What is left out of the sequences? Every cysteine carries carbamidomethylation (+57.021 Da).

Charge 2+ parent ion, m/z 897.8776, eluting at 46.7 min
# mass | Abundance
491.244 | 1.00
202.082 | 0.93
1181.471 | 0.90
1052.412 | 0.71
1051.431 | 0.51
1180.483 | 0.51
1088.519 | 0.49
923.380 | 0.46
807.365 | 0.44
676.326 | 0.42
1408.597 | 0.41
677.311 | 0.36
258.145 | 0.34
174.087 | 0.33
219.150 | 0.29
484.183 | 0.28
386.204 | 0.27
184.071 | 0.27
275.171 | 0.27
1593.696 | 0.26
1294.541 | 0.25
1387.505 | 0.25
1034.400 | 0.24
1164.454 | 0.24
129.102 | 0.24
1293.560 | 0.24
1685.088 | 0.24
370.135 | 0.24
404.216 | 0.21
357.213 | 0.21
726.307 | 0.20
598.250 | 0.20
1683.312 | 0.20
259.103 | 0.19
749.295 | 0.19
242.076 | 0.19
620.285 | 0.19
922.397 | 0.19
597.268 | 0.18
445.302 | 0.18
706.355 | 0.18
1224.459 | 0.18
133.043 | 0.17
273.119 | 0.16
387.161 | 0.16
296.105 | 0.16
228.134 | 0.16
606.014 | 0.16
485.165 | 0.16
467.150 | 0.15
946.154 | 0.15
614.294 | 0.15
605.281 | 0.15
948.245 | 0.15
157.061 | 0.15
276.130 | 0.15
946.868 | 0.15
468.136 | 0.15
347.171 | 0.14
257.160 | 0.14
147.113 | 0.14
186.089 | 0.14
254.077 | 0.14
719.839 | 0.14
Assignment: NSGQN[Deamidated]LEEDMGQSEQK [0.70]; else NSGQNLEEDMGQ[Deamidated]SEQK [0.10]; else NSGQNLEEDMGQSEQK as its M+1 isotope [0.05]
Protein match: GrpE protein homolog 1, mitochondrial (GRPEL1, Q9HAV7) | Location: 35-50 | Taxon: Homo sapiens
Assignments under the best match:
mz,ion
147.113,y_1
275.171,y_2
404.216,y_3
491.244,y_4
676.326,y_6
807.365,y_7
922.397,y_8
1051.431,y_9
1180.483,y_10
1293.560,y_11
1408.597,y_12
202.082,b_2
259.103,b_3
387.161,b_4
129.102,y_1-H2O
257.160,y_2-H2O
258.145,y_2-NH3
386.204,y_3-H2O
1034.400,y_9-NH3
184.071,b_2-H2O
242.076,b_3-NH3
370.135,b_4-NH3
484.183,b_5-H2O
485.165,b_5-NH3
597.268,b_6-H2O
598.250,b_6-NH3
726.307,b_7-H2O
174.087,a_2
186.089,int GQ
273.119,int SGQ

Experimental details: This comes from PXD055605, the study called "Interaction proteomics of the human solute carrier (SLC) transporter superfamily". The sample under study is from Homo sapiens. The peptides come from proteins digested with trypsin. Instrument: Q Exactive, HCD.